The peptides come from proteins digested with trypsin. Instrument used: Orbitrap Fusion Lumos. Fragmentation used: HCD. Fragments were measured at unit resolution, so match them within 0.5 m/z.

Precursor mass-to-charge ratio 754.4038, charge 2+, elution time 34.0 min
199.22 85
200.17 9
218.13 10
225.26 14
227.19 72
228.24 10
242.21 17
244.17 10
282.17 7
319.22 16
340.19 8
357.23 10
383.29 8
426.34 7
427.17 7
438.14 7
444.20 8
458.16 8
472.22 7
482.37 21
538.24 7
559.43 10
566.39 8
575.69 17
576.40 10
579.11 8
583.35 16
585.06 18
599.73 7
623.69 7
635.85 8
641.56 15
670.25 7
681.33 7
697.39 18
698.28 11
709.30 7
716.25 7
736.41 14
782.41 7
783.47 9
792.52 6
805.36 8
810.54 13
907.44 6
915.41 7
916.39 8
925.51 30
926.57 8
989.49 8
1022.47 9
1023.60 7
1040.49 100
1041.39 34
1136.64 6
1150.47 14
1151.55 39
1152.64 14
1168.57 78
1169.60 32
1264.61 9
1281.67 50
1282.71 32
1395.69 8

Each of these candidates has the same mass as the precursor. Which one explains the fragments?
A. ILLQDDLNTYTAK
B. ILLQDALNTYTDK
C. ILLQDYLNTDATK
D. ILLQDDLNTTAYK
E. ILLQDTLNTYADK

Candidate A. Matching b and y ions: 15 for A, 10 for B, 11 for C, 13 for D and 10 for E.

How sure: 99%
What each peak is: a2 199.22 | y2 218.13 | b2 227.19 | y3 319.22 | b3 340.19 | y4 482.37 | b5-NH3 or y5-NH3 566.39 | y5 or b5 583.35 | y10++ 585.06 | y11++ 641.56 | b6-NH3 681.33 | y6 697.39 | a7 783.47 | y7-H2O 792.52 | y7 810.54 | y8 925.51 | y8 M+1 926.57 | y9-H2O 1022.47 | y9-H2O M+1 1023.60 | y9 1040.49 | y9 M+1 1041.39 | y10-H2O 1150.47 | y10-NH3 1151.55 | y10-NH3 M+1 1152.64 | y10 1168.57 | y10 M+1 1169.60 | y11-NH3 1264.61 | y11 1281.67 | y11 M+1 1282.71